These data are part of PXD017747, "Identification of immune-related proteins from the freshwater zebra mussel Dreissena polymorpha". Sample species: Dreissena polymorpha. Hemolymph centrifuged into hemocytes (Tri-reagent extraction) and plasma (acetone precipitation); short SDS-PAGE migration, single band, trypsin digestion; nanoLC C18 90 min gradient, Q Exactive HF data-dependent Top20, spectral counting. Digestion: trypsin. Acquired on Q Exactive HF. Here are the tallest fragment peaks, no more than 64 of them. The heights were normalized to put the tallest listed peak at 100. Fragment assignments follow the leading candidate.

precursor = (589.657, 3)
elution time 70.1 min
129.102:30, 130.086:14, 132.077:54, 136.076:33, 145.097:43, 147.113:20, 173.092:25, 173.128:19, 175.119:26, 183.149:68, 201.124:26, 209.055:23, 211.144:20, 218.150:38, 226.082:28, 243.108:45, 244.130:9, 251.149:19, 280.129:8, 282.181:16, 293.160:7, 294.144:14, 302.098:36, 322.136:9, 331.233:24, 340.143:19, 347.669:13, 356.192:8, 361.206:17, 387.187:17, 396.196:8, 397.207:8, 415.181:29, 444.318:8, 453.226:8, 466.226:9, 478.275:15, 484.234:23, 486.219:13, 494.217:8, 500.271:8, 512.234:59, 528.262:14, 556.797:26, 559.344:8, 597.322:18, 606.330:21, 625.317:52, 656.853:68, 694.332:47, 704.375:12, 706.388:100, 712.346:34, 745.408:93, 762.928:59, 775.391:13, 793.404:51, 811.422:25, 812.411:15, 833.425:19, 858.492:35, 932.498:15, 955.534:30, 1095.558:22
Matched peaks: 175.119: y1 +R; 361.206: y5++; 556.797: y8++ +YVE; 606.330: y9++ +V; 656.853: y10++ +T; 706.388: y11++ +V; 762.928: y12++ +I; 243.108: b2 +NQ; 356.192: b3 +I; 833.425: y6-NH3; 932.498: y7-NH3; 1095.558: y8-NH3; 597.322: y9-H2O++; 226.082: b2-NH3; 136.076: Y immonium
Possible identities:
- NQIVTVYVEYLNRR	very high
PTMs: none
Intensity explained: 30%
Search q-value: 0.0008
Protein match: Complement component C3 (DPMN_128616, A0A9D4H4B5)
Protein positions: 47-60
Organism: Dreissena polymorpha
Probable co-eluting peptide: TAAMHLSVPLGEDIIAK/3 at m/z 589.32, with 147.113: y1; 173.092: b2; 218.150: y2; 244.130: b3; 331.233: y3; 444.318: y4; 559.344: y5; 712.346: b7; 745.408: y7; 858.492: y8